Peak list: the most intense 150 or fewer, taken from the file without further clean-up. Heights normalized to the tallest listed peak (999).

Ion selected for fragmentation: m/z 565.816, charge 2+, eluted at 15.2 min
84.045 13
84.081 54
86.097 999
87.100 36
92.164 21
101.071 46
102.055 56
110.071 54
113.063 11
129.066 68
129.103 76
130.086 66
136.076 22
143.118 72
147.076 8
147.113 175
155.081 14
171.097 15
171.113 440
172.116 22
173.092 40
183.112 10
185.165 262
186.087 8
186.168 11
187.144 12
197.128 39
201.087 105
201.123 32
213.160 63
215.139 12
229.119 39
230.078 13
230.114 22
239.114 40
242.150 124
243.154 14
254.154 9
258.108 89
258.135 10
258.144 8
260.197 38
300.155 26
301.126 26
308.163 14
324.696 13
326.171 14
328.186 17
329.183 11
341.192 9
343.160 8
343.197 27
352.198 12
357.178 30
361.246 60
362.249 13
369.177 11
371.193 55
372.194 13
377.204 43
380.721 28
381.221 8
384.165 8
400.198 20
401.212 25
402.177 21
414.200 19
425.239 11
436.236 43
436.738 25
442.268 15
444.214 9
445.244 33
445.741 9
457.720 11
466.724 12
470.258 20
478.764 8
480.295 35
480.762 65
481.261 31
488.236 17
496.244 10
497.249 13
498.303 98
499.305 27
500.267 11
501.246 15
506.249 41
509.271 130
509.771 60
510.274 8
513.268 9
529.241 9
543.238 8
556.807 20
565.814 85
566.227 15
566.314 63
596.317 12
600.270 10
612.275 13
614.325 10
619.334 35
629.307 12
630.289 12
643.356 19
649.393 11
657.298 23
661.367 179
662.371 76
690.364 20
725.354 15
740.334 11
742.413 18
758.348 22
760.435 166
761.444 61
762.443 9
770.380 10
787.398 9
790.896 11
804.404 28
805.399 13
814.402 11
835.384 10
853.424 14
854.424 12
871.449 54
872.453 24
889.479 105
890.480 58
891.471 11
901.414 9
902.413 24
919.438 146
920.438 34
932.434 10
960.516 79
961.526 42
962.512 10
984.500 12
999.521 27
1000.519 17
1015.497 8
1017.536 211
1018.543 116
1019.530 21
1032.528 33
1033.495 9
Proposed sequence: LGAEVYHTLK
Conf.: 99%
Alternatives: -
Modifications: none
Elemental formula: C52H83N13O15
Theoretical neutral mass: 1129.6132 Da
Explained intensity: 77%
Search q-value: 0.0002
Stretches of unproven order: none
Assigned peaks: immonium E-H2O = 84.045, immonium K-NH3 = 84.081, immonium L/I = 86.097, immonium L/I iso1 = 87.100, internal-GA-CO = 101.071, immonium E = 102.055, immonium H = 110.071, internal-GA = 129.066, y1-H2O = 129.103, y1-NH3 = 130.086, immonium Y = 136.076, a2 = 143.118, y1 = 147.113, b2 = 171.113, b2 iso1 = 172.116, internal-AE-CO = 173.092, internal-TL-CO = 187.144, internal-TL-H2O = 197.128, internal-AE = 201.087, internal-EV-CO = 201.123, internal-TL = 215.139, internal-EV = 229.119, internal-HT = 239.114, b3 = 242.150, b3 iso1 = 243.154, internal-GAE = 258.108, y2 = 260.197, internal-AEV = 300.155, a4 = 343.197, internal-HTL = 352.198, internal-GAEV = 357.178, y3 = 361.246, y3 iso1 = 362.249, b4 = 371.193, b4 iso1 = 372.194, y6²⁺ = 380.721, y6²⁺ iso1 = 381.221, internal-YHT-H2O = 384.165, internal-VYH = 400.198, internal-YHT = 402.177, y7-H2O²⁺ = 436.236, y7-H2O²⁺ iso1 = 436.738, a5 = 442.268, y7²⁺ = 445.244, y7²⁺ iso1 = 445.741, b5 = 470.258, y4-H2O = 480.295, y8²⁺ = 480.762, y8²⁺ iso1 = 481.261, y4 = 498.303, y4 iso1 = 499.305, y9-H2O²⁺ = 500.267, internal-VYHT = 501.246, y9²⁺ = 509.271, y9²⁺ iso1 = 509.771, y9²⁺ iso2 = 510.274, internal-EVYH = 529.241, prec-H2O²⁺ = 556.807, prec²⁺ = 565.814, prec²⁺ iso1 = 566.314, y5-H2O = 643.356, y5 = 661.367, y5 iso1 = 662.371, y6 = 760.435, y6 iso1 = 761.444, y6 iso2 = 762.443, b7 = 770.380, b8-H2O = 853.424, b8-H2O iso1 = 854.424, y7 = 889.479, y7 iso1 = 890.480, y8 = 960.516, y8 iso1 = 961.526, y9-H2O = 999.521, y9-H2O iso1 = 1000.519, y9 = 1017.536, y9 iso1 = 1018.543

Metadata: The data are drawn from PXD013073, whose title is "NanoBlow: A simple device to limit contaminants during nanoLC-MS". Taxonomy: Mus musculus. Conditions of this sample: material: brain tryptic digest; dose: 500 ng peptide injected. Protease: trypsin. Instrument: Q Exactive; fragmentation: HCD.